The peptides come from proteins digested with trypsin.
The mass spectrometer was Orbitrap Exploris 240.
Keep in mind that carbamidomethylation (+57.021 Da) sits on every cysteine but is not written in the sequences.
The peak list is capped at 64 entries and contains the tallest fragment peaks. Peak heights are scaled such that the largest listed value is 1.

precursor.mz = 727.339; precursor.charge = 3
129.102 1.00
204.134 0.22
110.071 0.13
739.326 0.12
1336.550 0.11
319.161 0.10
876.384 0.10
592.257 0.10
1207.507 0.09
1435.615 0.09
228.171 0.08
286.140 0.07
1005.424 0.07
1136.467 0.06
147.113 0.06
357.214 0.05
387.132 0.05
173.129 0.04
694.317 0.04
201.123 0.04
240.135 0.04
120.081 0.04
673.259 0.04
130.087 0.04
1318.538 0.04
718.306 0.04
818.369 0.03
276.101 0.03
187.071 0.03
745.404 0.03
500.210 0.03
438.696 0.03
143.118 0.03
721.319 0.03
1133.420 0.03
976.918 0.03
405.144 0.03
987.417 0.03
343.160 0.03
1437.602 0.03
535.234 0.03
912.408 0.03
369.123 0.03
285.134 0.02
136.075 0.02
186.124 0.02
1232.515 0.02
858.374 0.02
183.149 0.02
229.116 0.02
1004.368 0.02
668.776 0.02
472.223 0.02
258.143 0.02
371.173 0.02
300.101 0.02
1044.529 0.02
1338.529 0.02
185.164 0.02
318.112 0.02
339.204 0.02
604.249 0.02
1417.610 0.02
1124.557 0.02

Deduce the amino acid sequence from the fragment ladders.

The precursor appears at m/z 727.339 with charge 3+; its neutral mass is 2178.995 Da.

Start at 19.018 (water plus a proton) and follow the y series from the C-terminus:
y1 147.113: +128.095 = K
y2 204.134: +57.021 = G
y3 319.161: +115.027 = possibly D
y5 535.234: +216.073 = tentatively D + T, or E + S, order unknown
y6 592.257: +57.023 = G
y7 739.326: +147.069 = F
y8 876.384: +137.058 = H
y9 1005.424: +129.040 = E
y10 1136.467: +131.043 = M
y11 1207.507: +71.040 = A
y12 1336.550: +129.043 = E
y13 1435.615: +99.065 = V
MH+ - last y ion: 744.39 = an unassigned stretch

The b series goes from the N-terminus, and its starting value is a proton (1.007):
b2 228.171: +227.164 = tentatively K + V, order unknown
b3 357.214: +129.043 = E
b ion 1044.529: +687.315 = an unassigned stretch

Given the precursor mass, the b ion at 357.214 and the y ion at 1435.615 break bonds that are 388.18 apart: an unassigned stretch

Sequence with mass gaps: [gap 227.164]E[gap 388.18]VEAMEHFG[gap 216.073][gap 115.027]GK.

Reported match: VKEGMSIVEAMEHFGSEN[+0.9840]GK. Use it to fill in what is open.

227.164 = VK (calculated 227.163)
388.18 = GMSI (calculated 388.178)
216.073 = SE (calculated 216.075)
115.027 = N[+0.9840] (calculated 115.027)
Whole peptide: calculated 2178.993 Da, measured 2178.995.

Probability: 99%
Annotation: imm. H = 110.071 | imm. F = 120.081 | y1-H2O = 129.102 | y1-NH3 = 130.087 | y1 = 147.113 | int(SI-CO) = 173.129 | y2-H2O = 186.124 | int(EG) = 187.071 | int(SI) = 201.123 | y2 = 204.134 | b2 = 228.171 | int(VE) = 229.116 | int(KE-H2O) = 240.135 | int(KE) = 258.143 | int(GMS) = 276.101 | int(HF) = 285.134 | int(EGM-H2O) = 300.101 | int(EGM) = 318.112 | y3 = 319.161 | b3-H2O = 339.204 | b3 = 357.214 | int(EGMS) = 405.144 | y8++ = 438.696 | y5 = 535.234 | y6 = 592.257 | y11++ = 604.249 | y12++ = 668.776 | y19+++ = 694.317 | y13++ = 718.306 | y7-H2O = 721.319 | y7 = 739.326 | y15++ = 818.369 | y8-H2O = 858.374 | y8 = 876.384 | y17++ = 912.408 | y18++ = 976.918 | y9-H2O = 987.417 | y9 = 1005.424 | b10 = 1044.529 | y10 = 1136.467 | y11 = 1207.507 | y12-H2O = 1318.538 | y12 = 1336.550 | y13-H2O = 1417.610 | y13 = 1435.615